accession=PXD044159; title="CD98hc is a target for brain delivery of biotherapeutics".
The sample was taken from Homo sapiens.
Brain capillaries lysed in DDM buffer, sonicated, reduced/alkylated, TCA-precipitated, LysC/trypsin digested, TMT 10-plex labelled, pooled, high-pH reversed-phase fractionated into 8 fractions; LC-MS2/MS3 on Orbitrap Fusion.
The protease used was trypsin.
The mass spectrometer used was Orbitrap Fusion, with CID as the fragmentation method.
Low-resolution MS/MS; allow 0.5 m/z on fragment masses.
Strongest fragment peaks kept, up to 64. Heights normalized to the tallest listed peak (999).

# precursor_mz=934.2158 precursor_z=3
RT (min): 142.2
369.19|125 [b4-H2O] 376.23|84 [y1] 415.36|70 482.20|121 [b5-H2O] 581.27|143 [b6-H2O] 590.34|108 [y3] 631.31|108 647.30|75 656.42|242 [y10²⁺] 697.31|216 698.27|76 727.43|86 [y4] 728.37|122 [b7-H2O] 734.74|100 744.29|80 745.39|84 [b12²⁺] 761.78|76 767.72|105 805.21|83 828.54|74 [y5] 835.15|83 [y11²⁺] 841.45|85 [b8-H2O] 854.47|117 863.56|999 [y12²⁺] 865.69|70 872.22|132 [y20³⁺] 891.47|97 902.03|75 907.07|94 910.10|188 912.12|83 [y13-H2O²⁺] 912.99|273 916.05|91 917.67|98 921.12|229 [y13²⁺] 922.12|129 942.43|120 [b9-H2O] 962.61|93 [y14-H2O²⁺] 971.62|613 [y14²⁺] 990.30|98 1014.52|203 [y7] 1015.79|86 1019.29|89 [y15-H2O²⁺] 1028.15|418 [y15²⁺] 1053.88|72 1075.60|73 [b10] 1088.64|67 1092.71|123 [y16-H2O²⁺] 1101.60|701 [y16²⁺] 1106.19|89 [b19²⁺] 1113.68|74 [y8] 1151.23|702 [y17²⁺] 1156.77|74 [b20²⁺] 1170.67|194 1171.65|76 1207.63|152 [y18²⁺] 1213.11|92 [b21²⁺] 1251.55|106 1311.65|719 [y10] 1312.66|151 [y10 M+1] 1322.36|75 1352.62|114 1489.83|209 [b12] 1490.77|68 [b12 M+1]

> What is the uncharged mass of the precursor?
Evaluating 3 × (m/z − 1.00728) gives 2799.626 Da.

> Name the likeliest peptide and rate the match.
SVSLIVFLTDGK[TMT6plex]PTVGETHTLK[TMT6plex] (99%)

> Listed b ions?
b10, b12, b19, b20 and b21.

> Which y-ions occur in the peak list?
y1, y3, y4, y5, y7, y8, y10, y11, y12, y13, y14, y15, y16, y17, y18 and y20.